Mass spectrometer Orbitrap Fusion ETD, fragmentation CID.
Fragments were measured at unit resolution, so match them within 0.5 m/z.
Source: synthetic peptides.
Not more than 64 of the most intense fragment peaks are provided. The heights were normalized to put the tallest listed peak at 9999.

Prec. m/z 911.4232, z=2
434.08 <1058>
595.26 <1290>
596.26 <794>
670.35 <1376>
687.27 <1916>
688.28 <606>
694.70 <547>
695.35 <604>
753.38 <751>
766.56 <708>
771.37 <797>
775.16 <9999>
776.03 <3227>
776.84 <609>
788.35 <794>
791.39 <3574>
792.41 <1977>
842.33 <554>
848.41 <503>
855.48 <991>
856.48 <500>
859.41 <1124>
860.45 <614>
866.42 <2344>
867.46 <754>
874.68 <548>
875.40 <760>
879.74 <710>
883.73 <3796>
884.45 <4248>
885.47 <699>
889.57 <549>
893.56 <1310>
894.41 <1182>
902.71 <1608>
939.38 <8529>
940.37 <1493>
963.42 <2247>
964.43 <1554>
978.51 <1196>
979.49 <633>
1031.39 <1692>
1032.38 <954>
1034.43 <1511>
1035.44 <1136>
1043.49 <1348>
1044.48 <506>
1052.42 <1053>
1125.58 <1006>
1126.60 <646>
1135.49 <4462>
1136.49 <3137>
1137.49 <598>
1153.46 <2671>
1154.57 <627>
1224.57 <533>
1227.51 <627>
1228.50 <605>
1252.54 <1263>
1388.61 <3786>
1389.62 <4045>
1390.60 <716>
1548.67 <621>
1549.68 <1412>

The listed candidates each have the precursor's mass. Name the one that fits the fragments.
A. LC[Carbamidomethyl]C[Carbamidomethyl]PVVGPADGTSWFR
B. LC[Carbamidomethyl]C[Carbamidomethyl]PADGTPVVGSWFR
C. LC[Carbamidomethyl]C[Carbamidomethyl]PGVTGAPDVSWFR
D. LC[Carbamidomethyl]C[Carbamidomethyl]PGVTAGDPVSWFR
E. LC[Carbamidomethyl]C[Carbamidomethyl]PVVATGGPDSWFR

LC[Carbamidomethyl]C[Carbamidomethyl]PGVTAGDPVSWFR, labeled D. A count of matched b and y ions gives 11 for A, 8 for B, 11 for C, 15 for D and 7 for E.

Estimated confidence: firm, 99%
Peaks accounted for: 775.16 -> y14++; 1135.49 -> y10; 1389.62 -> y13 13C; 1388.61 -> y13; 791.39 -> y6; 1136.49 -> y10 13C; 963.42 -> y8; 792.41 -> y6 13C; 687.27 -> b6; 1031.39 -> b10; 902.71 -> prec-H2O++; 964.43 -> y8 13C; 1034.43 -> y9; 595.26 -> y4; 1035.44 -> y9 13C; 859.41 -> b8; 434.08 -> b3; 1032.38 -> b10 13C; 788.35 -> b7; 1227.51 -> b12; 1548.67 -> y14; 860.45 -> b8 13C; 688.28 -> b6 13C; 1228.50 -> b12 13C; 842.33 -> b8-NH3